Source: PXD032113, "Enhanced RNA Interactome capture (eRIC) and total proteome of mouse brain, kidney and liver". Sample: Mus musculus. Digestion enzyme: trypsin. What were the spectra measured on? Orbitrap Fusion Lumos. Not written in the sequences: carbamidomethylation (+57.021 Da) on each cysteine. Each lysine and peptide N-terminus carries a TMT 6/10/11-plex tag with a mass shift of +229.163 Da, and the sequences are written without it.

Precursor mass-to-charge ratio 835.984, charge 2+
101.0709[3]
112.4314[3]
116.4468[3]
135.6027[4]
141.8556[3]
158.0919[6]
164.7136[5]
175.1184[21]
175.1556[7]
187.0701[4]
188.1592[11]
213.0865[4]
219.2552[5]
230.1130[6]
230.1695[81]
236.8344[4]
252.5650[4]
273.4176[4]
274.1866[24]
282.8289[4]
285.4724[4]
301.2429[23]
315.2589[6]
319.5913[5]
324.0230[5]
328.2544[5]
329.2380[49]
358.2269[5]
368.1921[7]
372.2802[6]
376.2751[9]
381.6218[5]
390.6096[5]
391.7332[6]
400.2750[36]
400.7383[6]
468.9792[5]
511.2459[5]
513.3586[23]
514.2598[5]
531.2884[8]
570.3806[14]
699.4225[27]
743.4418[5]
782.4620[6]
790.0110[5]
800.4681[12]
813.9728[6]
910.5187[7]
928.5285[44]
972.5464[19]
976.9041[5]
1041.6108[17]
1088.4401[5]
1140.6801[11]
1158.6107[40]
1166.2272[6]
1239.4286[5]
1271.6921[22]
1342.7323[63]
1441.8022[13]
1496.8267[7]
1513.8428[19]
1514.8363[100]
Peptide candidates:
  VALGETQLVQEVR	firm
Modifications: only the fixed ones; Explained intensity: 65%; Precursor neutral mass: 1669.953 Da; Residues whose order the peaks leave open: Q10-E11
What each peak is: 101.0709 imm. Q; 158.0919 y1-17; 175.1184 y1; 187.0701 internal GE; 230.1130 internal TQ; 230.1695 whole tag; 274.1866 y2; 301.2429 a1; 329.2380 b1; 372.2802 a2; 400.2750 b2; 513.3586 b3; 514.2598 y4-17; 531.2884 y4; 570.3806 b4; 699.4225 b5; 743.4418 y6; 782.4620 b6-18; 800.4681 b6; 910.5187 b7-18; 928.5285 b7; 972.5464 y8; 1041.6108 b8; 1140.6801 b9; 1158.6107 y10; 1271.6921 y11; 1342.7323 y12